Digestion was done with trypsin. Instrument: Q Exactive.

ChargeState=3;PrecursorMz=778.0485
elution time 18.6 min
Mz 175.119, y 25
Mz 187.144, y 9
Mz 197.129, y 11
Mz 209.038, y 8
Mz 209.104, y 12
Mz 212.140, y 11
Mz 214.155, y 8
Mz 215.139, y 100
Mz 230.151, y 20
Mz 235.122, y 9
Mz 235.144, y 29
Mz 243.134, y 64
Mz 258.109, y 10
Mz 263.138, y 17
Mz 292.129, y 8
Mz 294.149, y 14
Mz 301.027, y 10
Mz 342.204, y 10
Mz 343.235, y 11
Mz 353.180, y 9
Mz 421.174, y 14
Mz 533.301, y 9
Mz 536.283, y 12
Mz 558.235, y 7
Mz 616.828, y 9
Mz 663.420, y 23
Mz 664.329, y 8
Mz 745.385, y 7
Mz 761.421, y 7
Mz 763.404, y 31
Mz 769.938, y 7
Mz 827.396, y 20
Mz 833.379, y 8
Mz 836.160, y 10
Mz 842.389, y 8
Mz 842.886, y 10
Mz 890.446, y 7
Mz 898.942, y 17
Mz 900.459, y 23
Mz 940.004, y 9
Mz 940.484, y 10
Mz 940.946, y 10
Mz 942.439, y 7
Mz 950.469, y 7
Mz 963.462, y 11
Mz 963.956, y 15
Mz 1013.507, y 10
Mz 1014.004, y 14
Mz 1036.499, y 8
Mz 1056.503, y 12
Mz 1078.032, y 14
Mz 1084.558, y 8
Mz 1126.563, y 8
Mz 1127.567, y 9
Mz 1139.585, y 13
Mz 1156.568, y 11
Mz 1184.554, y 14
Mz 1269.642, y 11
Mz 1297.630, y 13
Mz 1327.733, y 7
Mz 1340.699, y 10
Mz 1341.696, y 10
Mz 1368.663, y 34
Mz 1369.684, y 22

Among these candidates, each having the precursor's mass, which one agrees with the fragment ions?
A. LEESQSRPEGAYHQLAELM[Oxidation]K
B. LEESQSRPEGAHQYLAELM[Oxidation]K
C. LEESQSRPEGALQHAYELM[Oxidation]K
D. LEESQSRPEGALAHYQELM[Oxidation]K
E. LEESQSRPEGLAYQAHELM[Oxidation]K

Best fit: D
b and y ions matched: 7 for A, 7 for B, 8 for C, 11 for D and 7 for E.

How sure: 0.99
Ions assigned: 215.139 a2 | 230.151 y2-CH4SO | 243.134 b2 | 258.109 int EGA | 294.149 y2 | 343.235 y3-CH4SO | 421.174 int YQE | 536.283 y4 | 558.235 int HYQE | 664.329 y5 | 763.404 y6-CH4SO | 827.396 y6 | 898.942 b16++ | 900.459 y7-CH4SO | 963.462 b17++ | 963.956 b17++ isotope | 1036.499 y18-H2O++ | 1056.503 b9 | 1184.554 b11 | 1269.642 a12 | 1297.630 b12 | 1368.663 b13